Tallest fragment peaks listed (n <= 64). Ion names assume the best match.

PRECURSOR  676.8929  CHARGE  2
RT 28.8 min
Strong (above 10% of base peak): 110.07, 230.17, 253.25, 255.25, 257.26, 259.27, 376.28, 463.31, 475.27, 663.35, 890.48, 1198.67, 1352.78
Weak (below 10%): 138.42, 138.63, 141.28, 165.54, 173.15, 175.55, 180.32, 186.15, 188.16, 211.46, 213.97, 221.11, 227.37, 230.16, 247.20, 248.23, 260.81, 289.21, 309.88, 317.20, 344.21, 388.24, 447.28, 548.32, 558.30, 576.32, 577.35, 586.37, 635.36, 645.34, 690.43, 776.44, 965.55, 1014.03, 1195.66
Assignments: 376.28 is y1 +K(+229.16) | 463.31 is y2 +S | 577.35 is y3 +N | 690.43 is y4 +L | 965.55 is y7 +STS | 317.20 is b1 +(+229.16)-S | 388.24 is b2 +A | 475.27 is b3 +S | 576.32 is b4 +T | 663.35 is b5 +S | 776.44 is b6 +L | 890.48 is b7 +N | 558.30 is b4-H2O | 645.34 is b5-H2O | 289.21 is a1 | 447.28 is a3 | 548.32 is a4 | 635.36 is a5 | 1352.78 is precursor | 230.17 is intact tag
Possible sequences:
- (+229.16)-SASTSLNSK(+229.16) (99%)
Elemental formula: C51[13C]8H103N13[15N]2O20
Monoisotopic mass: 1351.7713 Da
Precursor mass error: -0.0 ppm
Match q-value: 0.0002
Neutral mass: 1351.771 Da

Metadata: The origin of the sample is Lathyrus oleraceus subsp. oleraceus. Sample conditions: material: seed protein isolate. The protein sample was treated with trypsin for digestion. The peptides were measured on Q Exactive.